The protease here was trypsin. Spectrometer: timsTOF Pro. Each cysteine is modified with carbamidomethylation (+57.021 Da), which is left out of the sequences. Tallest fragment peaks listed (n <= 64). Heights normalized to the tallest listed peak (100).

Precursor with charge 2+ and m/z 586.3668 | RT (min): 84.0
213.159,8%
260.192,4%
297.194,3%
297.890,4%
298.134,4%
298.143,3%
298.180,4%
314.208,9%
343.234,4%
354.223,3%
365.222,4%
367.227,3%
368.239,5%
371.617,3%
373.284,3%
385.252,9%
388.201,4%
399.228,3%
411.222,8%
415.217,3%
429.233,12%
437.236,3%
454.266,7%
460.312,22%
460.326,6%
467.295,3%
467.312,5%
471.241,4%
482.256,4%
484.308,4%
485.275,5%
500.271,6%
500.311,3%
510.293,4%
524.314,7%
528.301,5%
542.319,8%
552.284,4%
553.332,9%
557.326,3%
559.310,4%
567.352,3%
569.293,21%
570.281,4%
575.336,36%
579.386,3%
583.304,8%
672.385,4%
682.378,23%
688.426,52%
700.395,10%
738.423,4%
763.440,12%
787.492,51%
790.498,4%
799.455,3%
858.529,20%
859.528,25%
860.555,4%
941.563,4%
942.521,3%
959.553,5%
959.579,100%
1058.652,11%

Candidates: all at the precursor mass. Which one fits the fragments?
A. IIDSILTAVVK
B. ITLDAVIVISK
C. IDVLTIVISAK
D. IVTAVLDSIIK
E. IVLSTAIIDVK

Answer D: IVTAVLDSIIK.

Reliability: confident
Interpreted peaks: 213.159 -> b2, 260.192 -> y2, 314.208 -> b3, 367.227 -> b4-H2O, 373.284 -> y3, 385.252 -> b4, 415.217 -> internal VLDS, 429.233 -> internal LDSI, 460.312 -> y4, 484.308 -> b5, 557.326 -> y5-H2O, 575.336 -> y5, 579.386 -> b6-H2O, 688.426 -> y6, 787.492 -> y7, 799.455 -> b8, 858.529 -> y8, 941.563 -> y9-H2O, 959.579 -> y9, 1058.652 -> y10